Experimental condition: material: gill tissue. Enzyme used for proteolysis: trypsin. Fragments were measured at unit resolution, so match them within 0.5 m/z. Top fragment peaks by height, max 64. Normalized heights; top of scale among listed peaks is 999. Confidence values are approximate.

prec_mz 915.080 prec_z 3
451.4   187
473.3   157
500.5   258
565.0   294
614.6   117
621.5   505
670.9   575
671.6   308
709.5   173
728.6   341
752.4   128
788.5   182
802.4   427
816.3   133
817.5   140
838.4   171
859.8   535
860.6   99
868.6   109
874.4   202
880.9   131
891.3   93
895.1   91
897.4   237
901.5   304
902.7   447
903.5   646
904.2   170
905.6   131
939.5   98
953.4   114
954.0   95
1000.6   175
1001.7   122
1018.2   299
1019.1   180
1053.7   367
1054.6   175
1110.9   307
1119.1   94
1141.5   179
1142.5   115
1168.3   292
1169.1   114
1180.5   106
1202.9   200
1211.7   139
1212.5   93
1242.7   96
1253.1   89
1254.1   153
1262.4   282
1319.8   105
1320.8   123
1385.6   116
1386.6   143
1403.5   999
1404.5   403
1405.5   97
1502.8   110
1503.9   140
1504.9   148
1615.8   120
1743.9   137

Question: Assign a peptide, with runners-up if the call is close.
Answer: TGDKAPM[Oxidation]AIVQLVDFDSTEANDSTDS
Confidence: near certain
Next best: none

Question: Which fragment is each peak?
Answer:
  1403.5 y13
  670.9 b13^2
  859.8 b16^2
  621.5 b12^2
  902.7 b17^2
  802.4 b15^2
  1404.5 y13 13C
  1053.7 b20^2
  728.6 b14^2
  1110.9 b21^2
  901.5 b9
  1018.2 b19^2
  565.0 b11^2
  1168.3 b22^2
  1262.4 b24^2
  451.4 b9^2
  788.5 b8
  1141.5 y11
  1000.6 b10
  709.5 y7
  838.4 y8
  473.3 b5
  1211.7 b23^2
  1743.9 y16
  1001.7 b10 13C
  1615.8 y15
  1142.5 y11 13C
  953.4 b18^2
  1319.8 b25^2
  939.5 y9
  1253.1 b24-18^2